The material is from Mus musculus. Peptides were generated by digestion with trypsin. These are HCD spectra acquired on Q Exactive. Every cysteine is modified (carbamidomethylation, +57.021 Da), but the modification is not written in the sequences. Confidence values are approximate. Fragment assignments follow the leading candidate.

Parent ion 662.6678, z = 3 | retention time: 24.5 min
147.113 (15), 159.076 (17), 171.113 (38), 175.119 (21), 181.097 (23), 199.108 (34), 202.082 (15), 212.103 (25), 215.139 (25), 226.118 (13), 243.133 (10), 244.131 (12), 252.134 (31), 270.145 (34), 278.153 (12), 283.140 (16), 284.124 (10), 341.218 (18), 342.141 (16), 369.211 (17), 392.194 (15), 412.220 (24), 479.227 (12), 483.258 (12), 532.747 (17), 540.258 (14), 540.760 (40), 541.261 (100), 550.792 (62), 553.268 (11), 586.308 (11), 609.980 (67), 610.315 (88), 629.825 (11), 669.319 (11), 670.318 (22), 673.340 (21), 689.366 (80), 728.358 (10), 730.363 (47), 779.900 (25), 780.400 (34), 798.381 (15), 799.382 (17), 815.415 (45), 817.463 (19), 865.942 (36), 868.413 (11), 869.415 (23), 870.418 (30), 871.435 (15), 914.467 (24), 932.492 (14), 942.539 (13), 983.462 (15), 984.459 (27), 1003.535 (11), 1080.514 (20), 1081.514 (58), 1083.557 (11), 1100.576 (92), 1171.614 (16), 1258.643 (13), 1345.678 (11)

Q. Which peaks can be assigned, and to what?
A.
- y1, 147.113
- y2, 278.153
- y3, 392.194
- y4, 479.227
- y6, 689.366
- y7, 817.463
- y8, 932.492
- y10, 1100.576
- y10^2+, 550.792
- y11, 1171.614
- y11^2+, 586.308
- y12, 1258.643
- y12^2+, 629.825
- y13, 1345.678
- y13^2+, 673.340
- y14^2+, 730.363
- y15^2+, 779.900
- y16^2+, 815.415
- y17^2+, 865.942
- y18^2+, 914.467
- y18^3+, 609.980
- b2, 159.076
- b8, 728.358
- y10-NH3, 1083.557
- b10-H2O, 868.413
- internal AV, 171.113
- internal PT-H2O, 181.097
- internal PT, 199.108
- internal NS, 202.082
- internal DK, 244.131
- internal APT-H2O, 252.134
- internal APT, 270.145
- internal PAD, 284.124
- internal PTAV, 369.211
- internal PADK, 412.220
- internal PTAVN, 483.258
- y18^3+ isotope, 610.315
- y15^2+ isotope, 780.400

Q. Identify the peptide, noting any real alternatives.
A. SAPTAVNSSAPADKPLSNMK, probability 99%